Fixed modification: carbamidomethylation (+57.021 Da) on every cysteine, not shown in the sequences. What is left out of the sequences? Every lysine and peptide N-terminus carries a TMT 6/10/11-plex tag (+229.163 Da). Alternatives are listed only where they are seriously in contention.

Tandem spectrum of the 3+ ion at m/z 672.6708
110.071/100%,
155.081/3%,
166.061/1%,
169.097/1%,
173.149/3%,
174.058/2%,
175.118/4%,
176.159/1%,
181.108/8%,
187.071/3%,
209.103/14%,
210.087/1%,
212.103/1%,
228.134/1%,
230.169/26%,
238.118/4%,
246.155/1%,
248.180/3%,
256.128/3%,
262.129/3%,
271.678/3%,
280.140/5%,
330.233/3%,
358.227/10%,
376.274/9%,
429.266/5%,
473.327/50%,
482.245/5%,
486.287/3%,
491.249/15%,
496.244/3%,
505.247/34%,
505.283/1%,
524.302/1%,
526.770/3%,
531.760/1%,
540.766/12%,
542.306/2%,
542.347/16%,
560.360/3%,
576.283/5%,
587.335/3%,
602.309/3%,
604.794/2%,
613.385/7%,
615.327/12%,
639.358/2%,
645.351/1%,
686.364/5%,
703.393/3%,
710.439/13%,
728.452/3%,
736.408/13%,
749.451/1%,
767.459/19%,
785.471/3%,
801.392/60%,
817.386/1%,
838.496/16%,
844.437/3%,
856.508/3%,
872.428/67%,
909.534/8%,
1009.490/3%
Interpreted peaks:
  376.27 y1 +K
  473.33 y2 +P
  358.23 b1 +Q
  429.27 b2 +A
  486.29 b3 +G
  615.33 b4 +E
  686.36 b5 +A
  801.39 b6 +D
  872.43 b7 +A
  1009.49 b8 +H
  505.25 b8 2+
  540.77 b9 2+ +A
  576.28 b10 2+ +A
  604.79 b11 2+ +G
  542.35 y3-H3PO4
  271.68 y3-H3PO4 2+
  613.39 y4-H3PO4
  710.44 y5-H3PO4
  767.46 y6-H3PO4
  838.50 y7-H3PO4
  909.53 y8-H3PO4
  496.24 b8-H2O 2+
  531.76 b9-H2O 2+
  330.23 a1
  587.34 a4
  844.44 a7
  155.08 GP internal
  169.10 PA internal
  181.11 AH-CO internal
  187.07 GE internal
  209.10 AH internal
  280.14 AHA internal
  110.07 imm. H
  230.17 intact tag
Proposed peptides: {"QAGEADAHAAGPAS[Phospho]PK": 0.99}
Mods: phosphorylation on S14
Molecular formula: C77[13C]8H137N22[15N]2O30P
Theoretical neutral mass: 2014.9879 Da
Matched intensity: 85%
Bonds covered: 13 of 15
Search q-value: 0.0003
Neutral mass: 2014.991 Da
Order taken from the database: P12-S14

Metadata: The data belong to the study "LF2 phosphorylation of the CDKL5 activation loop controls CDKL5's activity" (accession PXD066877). Taxon: Chlamydomonas reinhardtii. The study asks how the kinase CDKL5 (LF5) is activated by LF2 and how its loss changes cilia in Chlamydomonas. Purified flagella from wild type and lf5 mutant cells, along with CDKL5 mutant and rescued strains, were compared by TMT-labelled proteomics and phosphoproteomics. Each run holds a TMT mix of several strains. Experimental condition: method: TMT 6-plex, Q Exactive Plus. enzyme=trypsin. Acquired with HCD fragmentation.